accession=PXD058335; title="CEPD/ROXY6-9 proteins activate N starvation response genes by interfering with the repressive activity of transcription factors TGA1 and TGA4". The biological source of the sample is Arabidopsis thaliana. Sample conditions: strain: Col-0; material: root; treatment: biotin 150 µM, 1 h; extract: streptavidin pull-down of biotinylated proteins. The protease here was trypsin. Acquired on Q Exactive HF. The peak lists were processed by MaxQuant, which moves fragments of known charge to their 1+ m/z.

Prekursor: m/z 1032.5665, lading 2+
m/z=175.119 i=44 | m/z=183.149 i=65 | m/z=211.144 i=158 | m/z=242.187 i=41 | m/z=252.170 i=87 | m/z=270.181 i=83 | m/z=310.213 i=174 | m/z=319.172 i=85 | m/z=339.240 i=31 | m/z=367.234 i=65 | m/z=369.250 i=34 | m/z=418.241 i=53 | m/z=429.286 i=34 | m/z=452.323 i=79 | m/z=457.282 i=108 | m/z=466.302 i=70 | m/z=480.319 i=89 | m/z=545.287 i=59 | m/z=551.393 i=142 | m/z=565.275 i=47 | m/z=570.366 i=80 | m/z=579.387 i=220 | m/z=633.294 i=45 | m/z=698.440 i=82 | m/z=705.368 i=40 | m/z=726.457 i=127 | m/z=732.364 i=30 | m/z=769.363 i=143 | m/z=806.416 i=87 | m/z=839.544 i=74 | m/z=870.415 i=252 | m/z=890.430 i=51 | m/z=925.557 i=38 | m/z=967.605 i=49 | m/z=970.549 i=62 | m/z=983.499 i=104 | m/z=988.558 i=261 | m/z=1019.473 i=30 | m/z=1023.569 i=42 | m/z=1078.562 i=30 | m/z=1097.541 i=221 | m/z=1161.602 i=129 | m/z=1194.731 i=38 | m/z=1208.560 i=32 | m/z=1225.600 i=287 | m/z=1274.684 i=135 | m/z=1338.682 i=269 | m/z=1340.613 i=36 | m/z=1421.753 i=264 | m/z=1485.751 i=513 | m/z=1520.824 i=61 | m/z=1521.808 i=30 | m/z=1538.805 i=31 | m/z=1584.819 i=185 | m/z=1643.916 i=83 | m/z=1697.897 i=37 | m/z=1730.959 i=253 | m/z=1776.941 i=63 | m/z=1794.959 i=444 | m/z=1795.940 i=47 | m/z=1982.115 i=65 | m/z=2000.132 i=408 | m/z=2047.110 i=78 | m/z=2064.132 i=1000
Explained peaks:
- 175.119: y1 +R
- 319.172: y3 +GS
- 418.241: y4 +V
- 565.275: y5 +M[+15.9949]
- 769.363: y7 +GF
- 870.415: y8 +T
- 983.499: y9 +I
- 1097.541: y10 +N
- 1225.600: y11 +Q
- 1338.682: y12 +L
- 1485.751: y13 +F
- 1584.819: y14 +V
- 1697.897: y15 +L
- 1794.959: y16 +P
- 270.181: b2 +[+27.9949]-KI
- 367.234: b3 +P
- 480.319: b4 +L
- 579.387: b5 +V
- 726.457: b6 +F
- 839.544: b7 +L
- 967.605: b8 +Q
- 1194.731: b10 +NI
- 705.368: y7-CH4SO
- 806.416: y8-CH4SO
- 1161.602: y11-CH4SO
- 1274.684: y12-CH4SO
- 1421.753: y13-CH4SO
- 1520.824: y14-CH4SO
- 1730.959: y16-CH4SO
- 1776.941: y16-H2O
- 252.170: b2-H2O
- 242.187: a2
- 339.240: a3
- 452.323: a4
- 551.393: a5
- 1023.569: prec-H2O^2
- 2064.132: prec
- 183.149: int IP-CO
- 211.144: int IP
- 310.213: int PLV
- 457.282: int PLVF
- 570.366: int PLVFL
Interpretation: [+27.9949]-KIPLVFLQNITGFM[+15.9949]VGSR
Reliability: 0.70
Next best: K[+27.9949]IPLVFLQNITGFM[+15.9949]VGSR (prob. 0.15)